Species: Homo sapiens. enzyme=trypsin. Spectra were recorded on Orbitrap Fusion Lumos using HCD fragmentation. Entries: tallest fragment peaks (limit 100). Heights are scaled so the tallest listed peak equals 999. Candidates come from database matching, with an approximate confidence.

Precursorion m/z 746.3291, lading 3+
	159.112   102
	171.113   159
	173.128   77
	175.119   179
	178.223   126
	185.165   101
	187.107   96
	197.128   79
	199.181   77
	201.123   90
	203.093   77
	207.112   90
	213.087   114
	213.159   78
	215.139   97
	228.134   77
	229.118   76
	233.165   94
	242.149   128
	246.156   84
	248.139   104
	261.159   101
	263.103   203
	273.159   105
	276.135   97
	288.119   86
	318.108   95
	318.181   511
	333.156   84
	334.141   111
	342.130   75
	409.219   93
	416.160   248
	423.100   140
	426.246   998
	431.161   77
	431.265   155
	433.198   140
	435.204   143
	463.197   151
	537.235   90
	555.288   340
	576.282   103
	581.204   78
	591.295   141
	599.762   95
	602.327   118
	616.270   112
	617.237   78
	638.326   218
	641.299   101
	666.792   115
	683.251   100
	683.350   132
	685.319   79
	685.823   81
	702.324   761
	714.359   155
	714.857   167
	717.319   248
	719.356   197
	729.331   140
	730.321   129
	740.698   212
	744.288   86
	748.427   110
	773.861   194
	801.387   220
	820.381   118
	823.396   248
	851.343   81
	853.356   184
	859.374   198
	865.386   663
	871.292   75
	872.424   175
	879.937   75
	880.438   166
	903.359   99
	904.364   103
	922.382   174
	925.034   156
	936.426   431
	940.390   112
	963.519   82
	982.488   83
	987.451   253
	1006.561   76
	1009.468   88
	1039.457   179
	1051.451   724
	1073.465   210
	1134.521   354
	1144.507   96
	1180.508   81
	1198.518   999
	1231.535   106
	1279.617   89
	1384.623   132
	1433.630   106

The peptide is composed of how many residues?
It has 19 residues.

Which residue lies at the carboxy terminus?
Residue: arginine (R).

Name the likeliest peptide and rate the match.
AVFLC(+57.02)DM(+15.99)SVFDAYM(+15.99)EPGPR
How sure: almost certain

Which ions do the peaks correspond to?
159.11 -> internal-SV-CO, 171.11 -> b2, 175.12 -> y1, 187.11 -> internal-SV, 233.17 -> internal-FL-CO, 261.16 -> internal-FL, 263.10 -> internal-FD, 318.18 -> b3, 334.14 -> internal-M(+15.99)SV, 409.22 -> y4-NH3, 423.10 -> internal-C(+57.02)DM(+15.99), 426.25 -> y4, 431.16 -> internal-M(+15.99)EPG, 431.27 -> b4, 433.20 -> y7^2, 555.29 -> y5, 591.30 -> b5, 599.76 -> y10^2, 638.33 -> y6-CH4SO, 702.32 -> y6, 801.39 -> y7-CH4SO, 853.36 -> b7, 865.39 -> y7, 872.42 -> y8-CH4SO, 922.38 -> b8-H2O, 936.43 -> y8, 940.39 -> b8, 987.45 -> y9-CH4SO, 1039.46 -> b9, 1051.45 -> y9, 1134.52 -> y10-CH4SO, 1180.51 -> y10-H2O, 1198.52 -> y10, 1384.62 -> y12
Likely also present: QFGFIVLTTSAGIM(+15.99)DHEEAR, charge 3, m/z 746.70; its peaks: 246.16 -> y2, 276.14 -> b2, 333.16 -> b3, 641.30 -> y5, 903.36 -> y7, 1073.47 -> y9, 1144.51 -> y10, 1231.54 -> y11, 1433.63 -> y13